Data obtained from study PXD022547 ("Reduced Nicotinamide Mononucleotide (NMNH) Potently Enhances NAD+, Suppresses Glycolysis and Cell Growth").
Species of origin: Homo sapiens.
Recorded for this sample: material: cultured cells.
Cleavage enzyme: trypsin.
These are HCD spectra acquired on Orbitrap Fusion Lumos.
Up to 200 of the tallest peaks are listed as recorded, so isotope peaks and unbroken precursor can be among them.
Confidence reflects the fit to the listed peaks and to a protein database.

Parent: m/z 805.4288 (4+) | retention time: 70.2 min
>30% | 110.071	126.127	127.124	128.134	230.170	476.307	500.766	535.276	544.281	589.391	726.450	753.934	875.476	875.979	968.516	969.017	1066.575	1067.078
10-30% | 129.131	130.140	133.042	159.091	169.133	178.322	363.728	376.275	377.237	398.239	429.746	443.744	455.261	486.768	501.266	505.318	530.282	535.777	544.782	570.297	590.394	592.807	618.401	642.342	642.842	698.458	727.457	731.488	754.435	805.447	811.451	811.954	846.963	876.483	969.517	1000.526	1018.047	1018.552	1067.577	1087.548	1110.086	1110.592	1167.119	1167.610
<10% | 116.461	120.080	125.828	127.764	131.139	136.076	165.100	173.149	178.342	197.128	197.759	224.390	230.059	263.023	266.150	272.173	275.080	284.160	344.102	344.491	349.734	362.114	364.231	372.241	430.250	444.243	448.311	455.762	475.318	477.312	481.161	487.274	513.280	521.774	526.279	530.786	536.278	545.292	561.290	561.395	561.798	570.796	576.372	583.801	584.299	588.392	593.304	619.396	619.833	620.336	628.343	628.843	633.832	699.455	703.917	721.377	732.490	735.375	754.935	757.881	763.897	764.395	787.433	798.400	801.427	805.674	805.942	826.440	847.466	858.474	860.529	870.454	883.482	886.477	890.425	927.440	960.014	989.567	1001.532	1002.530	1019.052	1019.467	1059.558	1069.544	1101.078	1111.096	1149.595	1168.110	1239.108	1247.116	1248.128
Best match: [TMT6plex]-FVIHC[Carbamidomethyl]NSPVWGADK[TMT6plex]C[Carbamidomethyl]EELLEK[TMT6plex], probability 0.99
PTMs: a TMT 6/10/11-plex tag on the N-terminus, carbamidomethylation on C5, a TMT 6/10/11-plex tag on K14, carbamidomethylation on C15 and a TMT 6/10/11-plex tag on K21; Chemical formula: C136[13C]12H231N32[15N]3O40S2; Calculated mass: 3217.6873 Da; Precursor mass error: -0.4 ppm; Bonds covered: 20 of 20; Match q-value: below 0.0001; Source protein: Core histone macro-H2A.1 (MACROH2A1, O75367); Location: 269-289; Protein's organism: Homo sapiens; Neutral mass: 3217.686 Da; Stretches of unproven order: none
Peak assignments:
110.071	Imm-H
120.080	Imm-F
126.127	reporter
127.124	reporter
128.134	reporter
129.131	reporter
130.140	reporter
131.139	reporter
133.042	Imm-C(cam)
159.091	Imm-W
169.133	PV-CO internal
197.128	PV internal
230.170	whole tag
266.150	SPV-H2O internal
275.080	C[Carbamidomethyl]N internal
284.160	SPV internal
344.102	C[Carbamidomethyl]NS-H2O internal
362.114	C[Carbamidomethyl]NS internal
363.728	b4++
364.231	b4++ 13C
376.275	y1
377.237	b1
443.744	b5++
444.243	b5++ 13C
448.311	a2
476.307	b2
477.312	b2 13C
500.766	b6++
501.266	b6++ 13C
505.318	y2
535.276	b7-H2O++
535.777	b7-H2O++ 13C
536.278	b7-H2O++ 13C2
544.281	b7++
544.782	b7++ 13C
561.395	a3
583.801	b8-H2O++
584.299	b8-H2O++ 13C
589.391	b3
590.394	b3 13C
592.807	b8++
593.304	b8++ 13C
618.401	y3
633.832	b9-NH3++
642.342	b9++
642.842	b9++ 13C
698.458	a4
699.455	a4 13C
726.450	b4
727.457	b4 13C
731.488	y4
732.490	y4 13C
735.375	b10++
753.934	y8++
754.435	y8++ 13C
754.935	y8++ 13C2
763.897	b11++
764.395	b11++ 13C
811.451	y9++
811.954	y9++ 13C
846.963	y10++
847.466	y10++ 13C
860.529	y5
875.476	y11++
875.979	y11++ 13C
876.483	y11++ 13C2
886.477	b5
968.516	y12++
969.017	y12++ 13C
969.517	y12++ 13C2
989.567	y6
1000.526	b6
1001.532	b6 13C
1002.530	b6 13C2
1018.047	y13++
1018.552	y13++ 13C
1019.052	y13++ 13C2
1059.558	a7
1066.575	y14++
1067.078	y14++ 13C
1067.577	y14++ 13C2
1069.544	b7-H2O
1087.548	b7
1101.078	y15-H2O++
1110.086	y15++
1110.592	y15++ 13C
1111.096	y15++ 13C2
1149.595	y7
1167.119	y16++
1247.116	y17++